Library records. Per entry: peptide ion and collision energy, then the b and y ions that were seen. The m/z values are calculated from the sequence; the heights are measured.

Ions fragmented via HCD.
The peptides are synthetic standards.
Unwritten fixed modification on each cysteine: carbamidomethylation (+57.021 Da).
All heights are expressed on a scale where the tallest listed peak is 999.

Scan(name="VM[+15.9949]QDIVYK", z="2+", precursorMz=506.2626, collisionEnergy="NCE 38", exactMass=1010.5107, MZ=[147.113, 247.111, 310.176, 375.170, 409.245, 456.728, 490.197, 522.329, 603.281, 637.356, 702.349, 765.414, 912.450], relInt=[599, 240, 999, 40, 370, 20, 170, 180, 90, 150, 20, 130, 60], annotation=["y1", "b2", "y2", "b3", "y3", "y7^2", "b4", "y4", "b5", "y5", "b6", "y6", "y7"])

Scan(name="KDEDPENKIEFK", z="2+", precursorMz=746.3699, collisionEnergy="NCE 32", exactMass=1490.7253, MZ=[147.113, 244.129, 294.181, 373.172, 423.224, 488.199, 502.774, 535.262, 536.308, 560.288, 585.251, 599.783, 624.809, 664.403, 673.317, 682.322, 714.294, 778.446, 828.337, 907.488, 956.432, 1004.541, 1069.516, 1119.568, 1198.559, 1248.611, 1345.627, 1363.638], relInt=[250, 180, 629, 140, 180, 899, 90, 10, 140, 30, 20, 70, 60, 80, 80, 160, 120, 120, 90, 30, 130, 999, 100, 120, 220, 130, 70, 190], annotation=["y1", "b2", "y2", "b3", "y3", "b4", "y8^2", "b9^2", "y4", "y9^2", "b5", "b10^2", "y10^2", "y5", "b11^2", "y11^2", "b6", "y6", "b7", "y7", "b8", "y8", "b9", "y9", "b10", "y10", "b11", "y11"])

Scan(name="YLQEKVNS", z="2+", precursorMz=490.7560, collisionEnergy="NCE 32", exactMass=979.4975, MZ=[106.050, 220.093, 277.155, 352.682, 405.213, 409.224, 447.256, 576.299, 704.357, 761.419, 817.441], relInt=[110, 120, 410, 100, 100, 120, 310, 549, 999, 110, 310], annotation=["y1", "y2", "b2", "y6^2", "b3", "y7^2", "y4", "y5", "y6", "b6", "y7"])

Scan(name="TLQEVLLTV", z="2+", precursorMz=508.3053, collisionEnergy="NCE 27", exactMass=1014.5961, MZ=[118.086, 215.139, 219.134, 332.218, 472.240, 571.309, 684.393, 797.477, 898.524], relInt=[490, 420, 999, 110, 150, 260, 519, 280, 70], annotation=["y1", "b2", "y2", "y3", "b4", "b5", "b6", "b7", "b8"])

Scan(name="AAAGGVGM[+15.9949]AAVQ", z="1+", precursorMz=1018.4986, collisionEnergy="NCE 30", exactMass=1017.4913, MZ=[143.081, 147.076, 214.119, 246.145, 271.140, 317.182, 328.162, 388.219, 427.230, 484.251, 535.254, 592.276, 631.287, 691.344, 702.324, 748.366, 773.361, 805.387, 872.429, 876.424], relInt=[30, 210, 70, 270, 60, 100, 290, 160, 569, 270, 60, 270, 999, 290, 919, 60, 999, 110, 410, 80], annotation=["b2", "y1", "b3", "y2", "b4", "y3", "b5", "y4", "b6", "b7", "y5", "y6", "b8", "y7", "b9", "y8", "b10", "y9", "b11", "y10"])